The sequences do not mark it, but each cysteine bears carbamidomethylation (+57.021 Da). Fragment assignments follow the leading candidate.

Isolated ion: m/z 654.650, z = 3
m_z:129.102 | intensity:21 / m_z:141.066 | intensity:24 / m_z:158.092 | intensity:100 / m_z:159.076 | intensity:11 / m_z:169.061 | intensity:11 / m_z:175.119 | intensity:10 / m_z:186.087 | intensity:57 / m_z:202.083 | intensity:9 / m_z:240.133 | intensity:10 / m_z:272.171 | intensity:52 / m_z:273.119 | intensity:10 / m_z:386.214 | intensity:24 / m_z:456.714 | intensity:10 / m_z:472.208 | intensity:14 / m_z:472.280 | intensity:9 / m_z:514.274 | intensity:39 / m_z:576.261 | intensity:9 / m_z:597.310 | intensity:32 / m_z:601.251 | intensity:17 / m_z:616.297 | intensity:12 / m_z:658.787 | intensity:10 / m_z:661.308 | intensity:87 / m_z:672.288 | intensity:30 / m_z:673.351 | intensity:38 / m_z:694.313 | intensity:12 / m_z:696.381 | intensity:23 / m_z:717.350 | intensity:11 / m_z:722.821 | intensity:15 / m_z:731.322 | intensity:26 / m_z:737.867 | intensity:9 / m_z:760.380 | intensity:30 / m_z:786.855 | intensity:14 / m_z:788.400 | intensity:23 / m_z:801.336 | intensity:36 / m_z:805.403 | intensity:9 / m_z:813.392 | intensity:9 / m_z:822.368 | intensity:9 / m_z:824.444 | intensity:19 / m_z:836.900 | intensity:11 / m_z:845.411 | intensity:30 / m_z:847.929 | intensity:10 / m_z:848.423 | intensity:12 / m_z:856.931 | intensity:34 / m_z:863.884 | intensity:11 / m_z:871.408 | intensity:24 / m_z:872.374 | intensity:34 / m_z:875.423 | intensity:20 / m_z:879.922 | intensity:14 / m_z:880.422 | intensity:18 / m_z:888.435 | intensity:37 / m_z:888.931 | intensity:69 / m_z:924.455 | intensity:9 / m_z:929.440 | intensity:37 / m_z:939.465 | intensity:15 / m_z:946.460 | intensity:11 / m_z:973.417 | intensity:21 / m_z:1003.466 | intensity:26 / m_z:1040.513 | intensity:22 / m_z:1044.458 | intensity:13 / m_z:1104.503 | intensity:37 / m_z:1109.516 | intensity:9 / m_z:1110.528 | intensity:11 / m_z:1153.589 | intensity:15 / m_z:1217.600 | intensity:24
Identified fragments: a2 = 158.09, y5 = 661.31, y15^2 = 888.93, b2 = 186.09, y2 = 272.17, y4 = 514.27, y11^2 = 673.35, y9 = 1104.50, y7 = 888.44, y15-CH4SO^2 = 856.93, y5-CH4SO = 597.31, y14^2 = 845.41, y6 = 760.38, y8 = 1003.47, y3 = 386.21, y7-NH3 = 871.41, int. AS-H2O = 141.07, y10 = 1217.60, y6-CH4SO = 696.38, y13^2 = 788.40, y9-CH4SO = 1040.51, y15-NH3^2 = 880.42, y8-CH4SO = 939.47, y10-CH4SO = 1153.59, y15-H2O^2 = 879.92, b2-NH3 = 169.06, int. AS = 159.08, y1 = 175.12, b3 = 273.12, y12^2 = 737.87, y16^2 = 924.46, int. TEKL = 472.28, int. SN = 202.08
Peptide matches:
  NASNTEKLTDQVM[Oxidation]QNPR | 0.99
Mods: oxidation on M13 | Calculated mass: 1960.9273 Da | Explained intensity: 66% | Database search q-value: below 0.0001

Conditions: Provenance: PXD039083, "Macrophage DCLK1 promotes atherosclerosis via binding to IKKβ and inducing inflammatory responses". The biological material was derived from Homo sapiens. Conditions of this sample: strain: HEK293T; material: cell lysate immunoprecipitate; genotype: Flag-DCLK1 overexpression; extract: co-immunoprecipitation. Cleaved with trypsin. Spectra from Q Exactive Plus, fragmentation method HCD.